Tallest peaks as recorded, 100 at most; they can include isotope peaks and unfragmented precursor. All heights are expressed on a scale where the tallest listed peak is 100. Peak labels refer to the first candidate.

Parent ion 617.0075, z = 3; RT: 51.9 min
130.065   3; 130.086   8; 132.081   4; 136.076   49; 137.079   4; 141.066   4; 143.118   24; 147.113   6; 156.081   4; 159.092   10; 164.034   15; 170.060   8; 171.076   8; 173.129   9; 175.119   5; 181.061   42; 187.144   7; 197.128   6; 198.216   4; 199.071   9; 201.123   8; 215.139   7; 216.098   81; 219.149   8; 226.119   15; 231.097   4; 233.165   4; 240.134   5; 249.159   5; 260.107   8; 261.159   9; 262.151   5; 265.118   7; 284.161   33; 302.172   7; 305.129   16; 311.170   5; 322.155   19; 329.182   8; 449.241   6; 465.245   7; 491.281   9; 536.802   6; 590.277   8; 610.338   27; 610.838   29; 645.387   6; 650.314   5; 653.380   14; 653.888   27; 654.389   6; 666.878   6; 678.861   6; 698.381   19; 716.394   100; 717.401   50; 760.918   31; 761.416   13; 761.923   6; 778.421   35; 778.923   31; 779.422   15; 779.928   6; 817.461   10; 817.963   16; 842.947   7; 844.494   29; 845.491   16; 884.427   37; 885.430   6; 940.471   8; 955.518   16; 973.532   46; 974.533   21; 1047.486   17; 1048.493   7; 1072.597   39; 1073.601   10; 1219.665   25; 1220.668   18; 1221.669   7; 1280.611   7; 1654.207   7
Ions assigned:
130.086,y1-NH3
147.113,y1
173.129,int(LS-CO)
187.144,int(TL-CO)
197.128,int(TL-H2O)
199.071,b2-NH3
201.123,int(LS)
215.139,int(TL)
216.098,b2
226.119,int(PQ)
233.165,int(LF-CO)
261.159,int(LF)
284.161,int(LST-H2O)
302.172,int(LST)
311.170,b3-H2O
329.182,b3
449.241,int(STLF)
491.281,y5
536.802,y10²⁺
610.338,y11²⁺
610.838,y11²⁺ M+1
666.878,y12²⁺
698.381,y7-H2O
716.394,y7
717.401,y7 M+1
760.918,y14²⁺
761.416,y14²⁺ M+1
761.923,y14²⁺ M+2
817.461,y15²⁺
817.963,y15²⁺ M+1
842.947,b16-H2O²⁺
844.494,y8
845.491,y8 M+1
955.518,y9-H2O
973.532,y9
974.533,y9 M+1
1072.597,y10
1073.601,y10 M+1
1219.665,y11
1220.668,y11 M+1
1221.669,y11 M+2
Rank 1: SQLSTLFVEKPQTGSVK
Assignment confidence: firm, 99%
Alternative assignments: n/a
Mods: none
Formula: C82H137N21O27
Mass error: +0.8 ppm
Bonds covered: 10 of 16
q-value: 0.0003
From protein: Myosin-binding protein C, slow-type (Mybpc1, A0A571BEN1)
Location: 41-57
Organism: Mus musculus
Precursor neutral mass: 1848.001 Da
Order not fixed by the main ion series: S1-Q2, S4-T5, P11-Q12, T13-V16

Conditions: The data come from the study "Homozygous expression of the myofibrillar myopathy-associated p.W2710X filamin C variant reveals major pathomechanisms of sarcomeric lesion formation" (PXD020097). Source organism: Mus musculus. The sample: material: soleus muscle fiber sarcoplasm, laser-microdissected; extract: tryptic digest. The proteins underwent trypsin digestion. Acquired on Q Exactive.